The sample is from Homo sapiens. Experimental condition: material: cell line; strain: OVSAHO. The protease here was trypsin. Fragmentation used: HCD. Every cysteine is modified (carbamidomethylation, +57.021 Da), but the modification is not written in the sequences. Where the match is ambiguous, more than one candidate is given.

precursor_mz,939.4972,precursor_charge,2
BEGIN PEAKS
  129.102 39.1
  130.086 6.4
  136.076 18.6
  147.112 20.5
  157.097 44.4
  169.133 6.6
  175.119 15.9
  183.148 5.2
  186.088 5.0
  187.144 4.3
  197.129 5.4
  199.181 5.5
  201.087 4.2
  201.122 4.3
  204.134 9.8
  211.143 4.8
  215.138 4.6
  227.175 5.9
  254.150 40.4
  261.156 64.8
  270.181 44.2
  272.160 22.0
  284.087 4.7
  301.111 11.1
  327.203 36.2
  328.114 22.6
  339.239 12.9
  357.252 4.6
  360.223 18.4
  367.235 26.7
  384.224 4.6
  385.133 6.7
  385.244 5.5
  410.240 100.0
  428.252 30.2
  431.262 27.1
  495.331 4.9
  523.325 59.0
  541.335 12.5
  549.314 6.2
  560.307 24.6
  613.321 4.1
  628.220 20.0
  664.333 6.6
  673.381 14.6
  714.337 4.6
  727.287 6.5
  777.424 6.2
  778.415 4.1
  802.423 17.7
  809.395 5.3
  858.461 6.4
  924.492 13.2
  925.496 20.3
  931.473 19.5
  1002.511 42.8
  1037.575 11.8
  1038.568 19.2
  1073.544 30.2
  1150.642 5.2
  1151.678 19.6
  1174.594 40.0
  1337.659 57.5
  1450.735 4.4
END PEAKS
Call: [Carbamyl]-LLGTIYTAAEEIEAVGGK
P(correct): 99%
Modifications: carbamylation on the N-terminus
Intensity explained: 74%
Bond coverage: 17 of 17
Source protein: Hydroxysteroid dehydrogenase-like protein 2 (HSDL2, Q6YN16)
Location: 50-67
Taxon: Homo sapiens
Fragment assignments: 410.240: b4-H2O | 261.156: y3 | 523.325: b5-H2O | 1337.659: y13 | 157.097: b1 | 270.181: b2 | 1002.511: y10 | 254.150: LGT-H2O internal | 1174.594: y12 | 129.102: a1 | 327.203: b3 | 428.252: b4 | 1073.544: y11 | 431.262: y5 | 560.307: y6 | 272.160: LGT internal | 147.112: y1 | 931.473: y9 | 136.076: Imm-Y | 360.223: y4 | 802.423: y8 | 673.381: y7 | 541.335: b5 | 204.134: y2 | 130.086: y1-NH3 | 385.244: LGTI internal | 197.129: TI-H2O internal | 215.138: TI internal | 1450.735: y14 | 187.144: TI-CO internal | 201.087: AE internal